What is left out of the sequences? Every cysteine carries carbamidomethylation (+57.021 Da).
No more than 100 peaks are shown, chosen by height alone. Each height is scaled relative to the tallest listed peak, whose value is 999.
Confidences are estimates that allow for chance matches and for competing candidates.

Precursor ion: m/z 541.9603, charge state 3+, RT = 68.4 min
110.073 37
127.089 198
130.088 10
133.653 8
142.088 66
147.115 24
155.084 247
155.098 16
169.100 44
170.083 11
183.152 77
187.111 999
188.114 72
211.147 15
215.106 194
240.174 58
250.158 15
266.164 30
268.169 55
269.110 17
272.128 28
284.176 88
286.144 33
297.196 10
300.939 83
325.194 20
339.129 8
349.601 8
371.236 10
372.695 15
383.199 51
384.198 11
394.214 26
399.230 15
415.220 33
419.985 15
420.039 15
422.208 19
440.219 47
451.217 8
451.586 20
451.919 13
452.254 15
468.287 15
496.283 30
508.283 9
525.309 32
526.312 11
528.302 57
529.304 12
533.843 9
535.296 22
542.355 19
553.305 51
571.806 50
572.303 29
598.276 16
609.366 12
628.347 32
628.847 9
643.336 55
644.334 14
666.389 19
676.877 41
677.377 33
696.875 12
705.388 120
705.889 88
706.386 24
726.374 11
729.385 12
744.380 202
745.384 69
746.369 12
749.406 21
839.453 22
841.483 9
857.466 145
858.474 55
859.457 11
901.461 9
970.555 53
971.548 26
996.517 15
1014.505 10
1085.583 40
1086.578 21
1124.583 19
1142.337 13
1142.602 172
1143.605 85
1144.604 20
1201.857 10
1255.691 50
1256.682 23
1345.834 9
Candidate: DVGPIGDIITDLMHK (almost certain, 99%)
Modified residues: none | Molecular formula: C71H118N18O23S | Calculated mass: 1622.8338 Da | Bonds covered: 13 of 14 | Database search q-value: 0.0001 | Species: Brochothrix thermosphacta | Neutral mass: 1622.859 Da
Fragment annotation:
mz,ion
110.073,imm(H)
127.089,int. GP-CO
130.088,y1-NH3
147.115,y1
155.084,int. GP
183.152,int. PI-CO
187.111,a2
188.114,a2 13C
211.147,int. PI
215.106,b2
266.164,y2-H2O
268.169,int. GPI
269.110,int. MH
272.128,b3
284.176,y2
286.144,int. IGD
325.194,int. GPIG
372.695,y6²⁺
383.199,int. PIGD
399.230,int. IGDI
415.220,y3
451.586,y12³⁺
451.919,y12³⁺ 13C
452.254,y12³⁺ 13C2
496.283,int. PIGDI
528.302,y4
529.304,y4 13C
571.806,y10²⁺
572.303,y10²⁺ 13C
609.366,int. PIGDII
628.347,y11²⁺
628.847,y11²⁺ 13C
643.336,y5
644.334,y5 13C
676.877,y12²⁺
677.377,y12²⁺ 13C
696.875,y13-NH3²⁺
705.388,y13²⁺
705.889,y13²⁺ 13C
706.386,y13²⁺ 13C2
726.374,y6-H2O
744.380,y6
745.384,y6 13C
839.453,y7-H2O
857.466,y7
858.474,y7 13C
970.555,y8
1085.583,y9
1086.578,y9 13C
1142.602,y10
1143.605,y10 13C
1144.604,y10 13C2
1255.691,y11

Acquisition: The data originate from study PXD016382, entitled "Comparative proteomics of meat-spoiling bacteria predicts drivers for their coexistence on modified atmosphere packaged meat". Conditions of this sample: material: bacterial cells; medium: meat simulation medium; time: exponential growth phase. Proteolysis: trypsin. Data were collected with HCD fragmentation on Q Exactive HF-X.